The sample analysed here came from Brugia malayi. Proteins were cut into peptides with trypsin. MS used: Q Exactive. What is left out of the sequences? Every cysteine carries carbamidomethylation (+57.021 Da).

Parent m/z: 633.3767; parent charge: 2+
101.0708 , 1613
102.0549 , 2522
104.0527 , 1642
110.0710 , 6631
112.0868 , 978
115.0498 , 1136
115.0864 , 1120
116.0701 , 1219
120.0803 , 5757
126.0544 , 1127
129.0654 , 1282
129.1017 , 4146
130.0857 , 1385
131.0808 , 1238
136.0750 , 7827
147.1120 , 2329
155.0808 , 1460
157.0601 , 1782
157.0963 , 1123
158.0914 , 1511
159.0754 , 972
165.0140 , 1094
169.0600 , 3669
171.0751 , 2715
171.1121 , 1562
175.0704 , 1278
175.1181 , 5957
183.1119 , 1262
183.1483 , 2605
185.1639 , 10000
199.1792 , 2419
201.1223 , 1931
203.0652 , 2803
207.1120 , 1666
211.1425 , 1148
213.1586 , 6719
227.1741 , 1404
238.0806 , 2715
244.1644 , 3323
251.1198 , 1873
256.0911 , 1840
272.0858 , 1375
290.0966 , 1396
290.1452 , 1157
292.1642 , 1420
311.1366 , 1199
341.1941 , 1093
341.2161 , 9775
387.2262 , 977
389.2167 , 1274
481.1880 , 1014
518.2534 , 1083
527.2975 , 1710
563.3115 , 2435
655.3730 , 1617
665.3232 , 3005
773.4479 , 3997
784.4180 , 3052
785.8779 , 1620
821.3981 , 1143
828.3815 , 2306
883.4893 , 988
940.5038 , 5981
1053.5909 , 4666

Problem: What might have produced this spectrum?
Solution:
1. VLLGVEVNTPPK: 0.99

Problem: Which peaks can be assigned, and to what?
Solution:
mz,ion
147.1120,y1
244.1644,y2
341.2161,y3
655.3730,y6
784.4180,y7
883.4893,y8
940.5038,y9
1053.5909,y10
527.2975,y10(2+)
213.1586,b2
129.1017,y1-H2O
130.0857,y1-NH3
185.1639,a2
102.0549,imm. E